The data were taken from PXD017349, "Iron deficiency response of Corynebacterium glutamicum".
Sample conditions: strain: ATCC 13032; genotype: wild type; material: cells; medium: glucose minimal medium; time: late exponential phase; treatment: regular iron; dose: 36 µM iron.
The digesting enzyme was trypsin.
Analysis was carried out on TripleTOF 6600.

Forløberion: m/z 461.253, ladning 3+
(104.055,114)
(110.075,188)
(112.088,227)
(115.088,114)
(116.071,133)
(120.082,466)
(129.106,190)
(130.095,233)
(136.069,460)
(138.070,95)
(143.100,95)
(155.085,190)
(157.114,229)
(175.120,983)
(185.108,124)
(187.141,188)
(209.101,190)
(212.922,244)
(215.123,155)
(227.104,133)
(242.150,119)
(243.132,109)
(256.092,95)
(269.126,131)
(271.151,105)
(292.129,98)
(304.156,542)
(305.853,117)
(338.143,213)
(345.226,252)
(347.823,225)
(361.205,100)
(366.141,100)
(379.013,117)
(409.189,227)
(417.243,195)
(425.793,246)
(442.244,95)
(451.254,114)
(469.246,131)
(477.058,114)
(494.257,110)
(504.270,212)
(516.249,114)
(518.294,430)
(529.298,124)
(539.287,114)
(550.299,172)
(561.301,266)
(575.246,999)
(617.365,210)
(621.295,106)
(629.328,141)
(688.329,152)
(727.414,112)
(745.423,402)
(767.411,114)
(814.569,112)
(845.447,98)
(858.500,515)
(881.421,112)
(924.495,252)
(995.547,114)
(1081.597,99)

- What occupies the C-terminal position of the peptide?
  Arginine, symbol R.

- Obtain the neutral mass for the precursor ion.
  Mass (neutral) 1380.737 Da, computed as (m/z − 1.00728) × 3.

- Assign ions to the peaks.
  175.120  y1
304.156  y2
858.500  y7
745.423  y6
112.088  imm. R-17
504.270  y4
617.365  y5
995.547  y8
727.414  y6-18

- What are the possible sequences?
  - TTSPHLQLVTER 0.99

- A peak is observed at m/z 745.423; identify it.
  The peak at m/z 745.423 is assigned to y6, which represents the last 6 residues (QLVTER), charge 1+.

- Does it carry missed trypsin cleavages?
  None were missed.